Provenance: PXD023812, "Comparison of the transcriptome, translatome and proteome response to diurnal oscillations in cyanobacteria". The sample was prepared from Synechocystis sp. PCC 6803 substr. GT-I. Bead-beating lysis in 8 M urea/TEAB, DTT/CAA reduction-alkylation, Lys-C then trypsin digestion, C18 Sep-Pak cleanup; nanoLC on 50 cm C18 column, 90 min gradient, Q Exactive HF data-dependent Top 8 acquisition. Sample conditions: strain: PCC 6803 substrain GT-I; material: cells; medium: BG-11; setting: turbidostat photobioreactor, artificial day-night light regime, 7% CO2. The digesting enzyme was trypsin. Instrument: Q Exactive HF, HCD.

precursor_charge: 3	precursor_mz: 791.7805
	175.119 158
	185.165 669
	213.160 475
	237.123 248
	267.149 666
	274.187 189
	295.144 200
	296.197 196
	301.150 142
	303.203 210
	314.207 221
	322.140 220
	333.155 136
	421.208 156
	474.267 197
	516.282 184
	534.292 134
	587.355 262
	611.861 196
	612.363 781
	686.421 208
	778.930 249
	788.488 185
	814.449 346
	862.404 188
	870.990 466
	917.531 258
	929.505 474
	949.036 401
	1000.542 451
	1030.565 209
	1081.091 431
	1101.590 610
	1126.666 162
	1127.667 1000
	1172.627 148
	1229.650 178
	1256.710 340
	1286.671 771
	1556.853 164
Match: LVTYGVLAGN[Deamidated]KEPIETTGLIGVK (fairly high)
PTMs: deamidation on N10
Elemental formula: C108H181N25O34
Precursor error: -0.3 ppm
Intensity explained: 53%
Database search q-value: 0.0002
Source protein: Allophycocyanin subunit alpha-B (apcD, P72870)
Protein positions: 91-113
Peak assignments:
ion	m/z
y11	1127.667
a2	185.165
b2	213.160
y17 2+	870.990
y21 2+	1081.091
y19 2+	949.036
y16 2+	814.449
y12	1256.710
y9	917.531
y15 2+	778.930
b3	314.207
internal TYG	322.140
y3	303.203
y20 2+	1030.565
b3-H2O	296.197
y8	788.488
b5-H2O	516.282
b12-NH3	1229.650
y15	1556.853
internal VTYG	421.208
internal GN[Deamidated]K	301.150
b5	534.292